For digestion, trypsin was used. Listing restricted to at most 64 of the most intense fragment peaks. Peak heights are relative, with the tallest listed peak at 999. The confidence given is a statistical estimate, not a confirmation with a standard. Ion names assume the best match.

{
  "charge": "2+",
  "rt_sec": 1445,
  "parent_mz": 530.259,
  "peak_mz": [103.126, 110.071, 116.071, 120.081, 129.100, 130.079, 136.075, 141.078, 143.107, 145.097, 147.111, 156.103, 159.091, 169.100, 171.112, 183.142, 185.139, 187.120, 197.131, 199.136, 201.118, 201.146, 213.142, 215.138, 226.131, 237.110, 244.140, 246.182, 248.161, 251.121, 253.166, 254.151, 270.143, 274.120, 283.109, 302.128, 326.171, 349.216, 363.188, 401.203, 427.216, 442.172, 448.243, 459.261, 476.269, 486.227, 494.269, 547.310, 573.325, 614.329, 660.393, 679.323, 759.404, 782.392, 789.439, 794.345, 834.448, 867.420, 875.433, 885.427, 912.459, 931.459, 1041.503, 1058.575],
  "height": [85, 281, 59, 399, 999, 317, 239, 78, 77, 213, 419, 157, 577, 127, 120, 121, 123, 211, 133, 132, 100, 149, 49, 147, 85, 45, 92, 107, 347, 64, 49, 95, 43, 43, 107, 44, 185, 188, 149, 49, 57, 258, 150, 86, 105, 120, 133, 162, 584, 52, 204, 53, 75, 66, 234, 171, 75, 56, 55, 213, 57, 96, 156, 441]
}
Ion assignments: 147.11 y1, 248.16 y2, 363.19 y3, 476.27 y4, 573.33 y5, 759.40 y6, 931.46 y8, 679.32 b6-H2O, 794.35 b7-H2O, 326.17 int(PLD), 427.22 int(PLDT), 159.09 imm. W
Proposed sequence: QGDWPLDTK
Estimated probability: 0.99
PTMs: none; Elemental formula: C47H70N12O16; Monoisotopic mass: 1058.5033 Da; Intensity explained: 26%; Bond coverage: 7 of 8; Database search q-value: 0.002; Precursor neutral mass: 1058.503 Da; Termini: one end was not made by the enzyme; Order not fixed by the main ion series: G2-D3